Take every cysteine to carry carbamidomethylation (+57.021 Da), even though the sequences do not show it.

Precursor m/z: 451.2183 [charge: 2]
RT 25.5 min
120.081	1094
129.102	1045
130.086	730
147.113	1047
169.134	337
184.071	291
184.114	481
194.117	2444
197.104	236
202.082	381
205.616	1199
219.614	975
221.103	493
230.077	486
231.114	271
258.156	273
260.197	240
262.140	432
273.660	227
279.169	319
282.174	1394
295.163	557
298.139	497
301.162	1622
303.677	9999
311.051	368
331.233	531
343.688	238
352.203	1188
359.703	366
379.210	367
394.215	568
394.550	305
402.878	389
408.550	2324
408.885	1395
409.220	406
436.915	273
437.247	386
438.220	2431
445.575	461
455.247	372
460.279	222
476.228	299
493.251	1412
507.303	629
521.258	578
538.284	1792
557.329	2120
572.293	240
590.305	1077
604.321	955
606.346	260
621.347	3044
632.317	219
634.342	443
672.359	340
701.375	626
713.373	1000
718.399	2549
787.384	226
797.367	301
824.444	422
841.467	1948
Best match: NDDPEALK
Est. probability: 0.90
Modified residues: none
Chemical formula: C37H60N10O16
Calculated mass: 900.4189 Da
Matched intensity: 13%
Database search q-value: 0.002
Stretches of unproven order: none
Matched peaks: 147.113 is y1, 260.197 is y2, 331.233 is y3, 460.279 is y4, 557.329 is y5, 279.169 is y5++, 672.359 is y6, 787.384 is y7, 230.077 is b2, 129.102 is y1-H2O, 130.086 is y1-NH3, 202.082 is a2

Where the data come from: Source organism: Trichoplusia ni. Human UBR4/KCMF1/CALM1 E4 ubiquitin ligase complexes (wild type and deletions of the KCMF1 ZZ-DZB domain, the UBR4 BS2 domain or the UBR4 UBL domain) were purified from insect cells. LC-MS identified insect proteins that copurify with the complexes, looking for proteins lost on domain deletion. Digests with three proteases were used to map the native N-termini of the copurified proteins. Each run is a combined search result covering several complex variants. The sample: strain: High Five cells; material: purified recombinant human UBR4/KCMF1/CALM1 complex with copurified insect proteins; extract: HisTrap affinity and size-exclusion purification. The enzyme used for digestion was trypsin. Precursors were fragmented using HCD; instrument: Orbitrap Exploris 480.